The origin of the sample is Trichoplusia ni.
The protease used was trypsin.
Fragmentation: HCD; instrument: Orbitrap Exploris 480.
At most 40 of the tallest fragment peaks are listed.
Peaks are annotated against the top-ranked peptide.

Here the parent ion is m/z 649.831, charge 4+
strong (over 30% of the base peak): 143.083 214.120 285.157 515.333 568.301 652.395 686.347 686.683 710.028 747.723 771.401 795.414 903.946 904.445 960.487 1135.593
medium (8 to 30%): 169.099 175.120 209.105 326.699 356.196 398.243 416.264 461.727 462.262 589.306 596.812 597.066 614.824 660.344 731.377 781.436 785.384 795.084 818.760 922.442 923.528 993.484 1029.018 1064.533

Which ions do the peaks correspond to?
y1 (175.120), y3 (416.264), y4 (515.333), y5 (652.395), y5^2+ (326.699), y6 (781.436), y8^2+ (462.262), y10 (1135.593), y10^2+ (568.301), y16^2+ (903.946), y17^2+ (960.487), y18^2+ (1029.018), y18^3+ (686.347), y19^2+ (1064.533), y19^3+ (710.028), y20^3+ (747.723), y21^3+ (771.401), y22^3+ (795.084), y23^3+ (818.760), b2 (143.083), b3 (214.120), b4 (285.157), b5 (356.196), b15^2+ (731.377), internal AH (209.105), y18^3+ isotope (686.683), y22^3+ isotope (795.414), y16^2+ isotope (904.445)

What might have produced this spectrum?
AAAAALAHLVERDGDPDAAEHVLQR
How sure: fairly confident

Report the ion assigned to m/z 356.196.
The identity of the m/z 356.196 peak is b5: the first 5 residues (AAAAA), charge 1+.

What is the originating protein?
EIF-2-alpha kinase activator GCN1 (LOC113504678, A0A7E5WRW0), residues 1239 to 1263.